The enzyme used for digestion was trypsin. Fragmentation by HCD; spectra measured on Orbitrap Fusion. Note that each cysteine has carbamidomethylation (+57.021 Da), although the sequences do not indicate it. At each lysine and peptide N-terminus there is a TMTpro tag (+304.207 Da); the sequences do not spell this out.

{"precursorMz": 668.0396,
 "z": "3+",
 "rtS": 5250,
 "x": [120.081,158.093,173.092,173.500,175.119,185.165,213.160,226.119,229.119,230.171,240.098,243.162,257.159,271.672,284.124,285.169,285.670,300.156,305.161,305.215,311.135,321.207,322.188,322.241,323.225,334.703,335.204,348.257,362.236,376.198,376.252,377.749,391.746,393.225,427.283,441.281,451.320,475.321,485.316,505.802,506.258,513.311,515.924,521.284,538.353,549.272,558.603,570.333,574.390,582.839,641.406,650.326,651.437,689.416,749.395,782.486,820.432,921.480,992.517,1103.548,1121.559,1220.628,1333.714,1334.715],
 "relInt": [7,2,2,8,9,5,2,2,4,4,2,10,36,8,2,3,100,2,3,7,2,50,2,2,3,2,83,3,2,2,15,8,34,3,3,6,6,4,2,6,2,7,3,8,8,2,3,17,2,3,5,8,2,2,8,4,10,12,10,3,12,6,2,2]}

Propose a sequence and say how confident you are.
#1 AHGVLVEATAVEQAFR 0.99

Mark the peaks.
| m/z | ion |
|---|---|
| 285.670 | b(3)++ |
| 335.204 | b(4)++ |
| 257.159 | b(2)++ |
| 391.746 | b(5)++ |
| 570.333 | b(3) |
| 376.252 | b(1) |
| 1121.559 | y(10) |
| 921.480 | y(8) |
| 992.517 | y(9) |
| 820.432 | y(7) |
| 175.119 | y(1) |
| 650.326 | y(5) |
| 749.395 | y(6) |
| 521.284 | y(4) |
| 305.215 | intact tag |
| 513.311 | b(2) |
| 120.081 | imm(F) |
| 1220.628 | y(11) |
| 441.281 | b(6)++ |
| 505.802 | b(7)++ |
| 185.165 | internal-VL-CO |
| 782.486 | b(5) |
| 229.119 | internal-VE |
| 348.257 | a(1) |
| 393.225 | y(3) |
| 1103.548 | y(10)-H2O |
| 582.839 | b(9)-H2O++ |
| 305.161 | y(2)-NH3 |
| 158.093 | y(1)-NH3 |
| 213.160 | internal-VL |
| 300.156 | internal-VEA |
| 485.316 | a(2) |
| 173.092 | internal-AT |
| 1334.715 | y(12) isotope |
| 322.188 | y(2) |
| 376.198 | y(3)-NH3 |
| 1333.714 | y(12) |

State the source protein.
Haloacid dehalogenase-like hydrolase domain-containing protein 3 (Hdhd3, A6J7V3), residues 35 to 50.

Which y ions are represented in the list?
y1, y2, y3, y4, y5, y6, y7, y8, y9, y10, y11 and y12.

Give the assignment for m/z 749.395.
m/z 749.395 is identified as y(6), representing the last 6 residues (VEQAFR), charge 1+.

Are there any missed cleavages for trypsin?
It has none.